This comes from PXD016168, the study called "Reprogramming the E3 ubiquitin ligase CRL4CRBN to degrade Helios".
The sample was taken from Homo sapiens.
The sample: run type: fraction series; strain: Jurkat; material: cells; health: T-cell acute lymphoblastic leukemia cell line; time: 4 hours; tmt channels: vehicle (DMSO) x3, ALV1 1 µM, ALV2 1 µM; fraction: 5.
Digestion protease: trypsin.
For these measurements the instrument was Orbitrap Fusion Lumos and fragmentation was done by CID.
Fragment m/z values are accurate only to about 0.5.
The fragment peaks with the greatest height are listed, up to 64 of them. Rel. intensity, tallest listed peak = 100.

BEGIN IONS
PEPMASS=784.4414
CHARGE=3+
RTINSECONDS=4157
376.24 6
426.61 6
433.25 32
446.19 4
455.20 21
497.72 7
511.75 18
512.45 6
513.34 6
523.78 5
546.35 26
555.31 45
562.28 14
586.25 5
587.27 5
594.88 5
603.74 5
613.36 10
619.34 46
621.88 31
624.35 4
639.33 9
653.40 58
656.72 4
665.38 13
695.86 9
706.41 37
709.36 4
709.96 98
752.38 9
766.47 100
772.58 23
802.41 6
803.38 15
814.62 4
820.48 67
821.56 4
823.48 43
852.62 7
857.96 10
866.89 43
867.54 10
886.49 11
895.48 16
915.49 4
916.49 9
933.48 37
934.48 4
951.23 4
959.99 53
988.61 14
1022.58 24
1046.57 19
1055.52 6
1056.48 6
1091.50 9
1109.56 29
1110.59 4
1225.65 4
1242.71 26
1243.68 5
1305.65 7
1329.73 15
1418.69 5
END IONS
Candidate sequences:
  [TMT6plex]-AHQGTGAGISPVILNSGEGK[TMT6plex] [confident]
PTMs: a TMT 6/10/11-plex tag on the N-terminus and a TMT 6/10/11-plex tag on K20; Bonds covered: 13 of 19; Protein match: mRNA-decapping enzyme 1B (DCP1B, Q8IZD4); Location: 138-157; Species: Homo sapiens; Precursor neutral mass: 2350.302 Da; Residues the ladder does not order: A1-A7
Ion assignments:
- 376.24: y1
- 433.25: y2
- 562.28: y3
- 619.34: y4
- 706.41: y5
- 820.48: y6
- 933.48: y7
- 1046.57: y8
- 523.78: y8^2
- 1242.71: y10
- 621.88: y10^2
- 1329.73: y11
- 665.38: y11^2
- 426.61: b7^2
- 455.20: b8^2
- 1022.58: b9
- 511.75: b9^2
- 1109.56: b10
- 555.31: b10^2
- 603.74: b11^2
- 1305.65: b12
- 653.40: b12^2
- 1418.69: b13
- 709.96: b13^2
- 766.47: b14^2
- 823.48: b15^2
- 866.89: b16^2
- 895.48: b17^2
- 959.99: b18^2
- 988.61: b19^2
- 802.41: y6-H2O
- 803.38: y6-NH3
- 915.49: y7-H2O
- 916.49: y7-NH3
- 1225.65: y10-NH3
- 1091.50: b10-H2O
- 546.35: b10-H2O^2
- 594.88: b11-H2O^2
- 857.96: b16-H2O^2
- 886.49: b17-H2O^2
- 613.36: y10-NH3^2 or y10-H2O^2
- 821.56: y6+i
- 934.48: y7+i
- 1110.59: b10+i
- 1243.68: y10+i